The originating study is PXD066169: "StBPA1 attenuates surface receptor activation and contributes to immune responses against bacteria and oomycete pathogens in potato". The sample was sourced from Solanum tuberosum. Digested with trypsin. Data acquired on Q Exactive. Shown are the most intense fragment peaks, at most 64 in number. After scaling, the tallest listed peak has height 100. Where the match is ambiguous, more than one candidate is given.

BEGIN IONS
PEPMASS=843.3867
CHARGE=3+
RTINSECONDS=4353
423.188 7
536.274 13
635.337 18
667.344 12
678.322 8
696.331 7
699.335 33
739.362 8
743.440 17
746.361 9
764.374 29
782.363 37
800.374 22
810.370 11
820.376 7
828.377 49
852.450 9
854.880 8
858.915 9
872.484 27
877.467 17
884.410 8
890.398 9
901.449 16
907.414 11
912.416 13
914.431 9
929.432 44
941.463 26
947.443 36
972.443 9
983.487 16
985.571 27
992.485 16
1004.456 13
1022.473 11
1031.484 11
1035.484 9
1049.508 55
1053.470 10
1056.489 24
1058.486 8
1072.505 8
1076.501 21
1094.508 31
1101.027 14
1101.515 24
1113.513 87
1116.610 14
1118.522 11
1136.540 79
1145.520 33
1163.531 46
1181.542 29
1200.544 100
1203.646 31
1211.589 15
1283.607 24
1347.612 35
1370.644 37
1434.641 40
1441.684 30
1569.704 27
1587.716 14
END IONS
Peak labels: 423.188 y3 +EM[Oxidation]K, 536.274 y4 +L, 699.335 y5 +Y, 828.377 y6 +E, 941.463 y7 +I, 1056.489 y8 +D, 1113.513 y9 +G, 1200.544 y10 +S, 1347.612 y11 +F, 1434.641 y12 +S, 800.374 b6, 947.443 b7 +F, 1094.508 b8 +F, 1181.542 b9 +S, 1053.470 b17²⁺, 635.337 y5-CH4SO, 810.370 y6-H2O, 877.467 y7-CH4SO, 992.485 y8-CH4SO, 1049.508 y9-CH4SO, 1136.540 y10-CH4SO, 1283.607 y11-CH4SO, 1370.644 y12-CH4SO, 782.363 b6-H2O, 1076.501 b8-H2O, 1163.531 b9-H2O
Proposed peptide: EQDIK[Carbamidomethyl]EFFSFSGDIEYLEM[Oxidation]K
ID confidence: 0.45
Competing matches: EQD[Carbamidomethyl]IKEFFSFSGDIEYLEM[Oxidation]K [0.10]; EQDIKE[Carbamidomethyl]FFSFSGDIEYLEM[Oxidation]K [0.05]; E[Carbamidomethyl]QDIKEFFSFSGDIEYLEM[Oxidation]K [0.05]